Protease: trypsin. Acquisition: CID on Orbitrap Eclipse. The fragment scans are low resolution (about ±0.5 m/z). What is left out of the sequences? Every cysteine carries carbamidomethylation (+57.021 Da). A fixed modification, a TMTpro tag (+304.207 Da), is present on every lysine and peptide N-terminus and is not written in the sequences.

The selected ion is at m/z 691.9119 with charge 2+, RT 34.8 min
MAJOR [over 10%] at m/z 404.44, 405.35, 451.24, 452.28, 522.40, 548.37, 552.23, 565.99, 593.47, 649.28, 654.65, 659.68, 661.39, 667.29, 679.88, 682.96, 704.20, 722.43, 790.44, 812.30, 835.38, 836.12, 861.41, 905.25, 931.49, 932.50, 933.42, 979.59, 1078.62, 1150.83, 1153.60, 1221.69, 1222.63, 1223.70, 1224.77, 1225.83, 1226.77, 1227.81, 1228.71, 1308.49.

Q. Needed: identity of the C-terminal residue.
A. Lysine, i.e. K.

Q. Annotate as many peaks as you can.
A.
  451.24 y1+ +K
  522.40 y2+ +A
  593.47 y3+ +A
  722.43 y4+ +E
  835.38 y5+ +L
  548.37 b2+ +NE
  661.39 b3+ +L
  790.44 b4+ +E
  861.41 b5+ +A
  932.50 b6+ +A
  682.96 precursor-H2O++
  452.28 y1+ isotope
  933.42 b6+ isotope

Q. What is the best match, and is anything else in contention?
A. NELEAAK
Assignment confidence: near certain, 99%

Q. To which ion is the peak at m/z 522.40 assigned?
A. Peak at m/z 522.40, assigned y2+: the last 2 residues (AK), charge 1+.

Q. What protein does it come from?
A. Solute carrier family 22, member 30 (Slc22a30, Q96LX3), residues 326 to 332; the same sequence is also encoded elsewhere (other genes: 1).

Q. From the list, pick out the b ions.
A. b2, b3, b4, b5 and b6.

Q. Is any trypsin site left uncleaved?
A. No.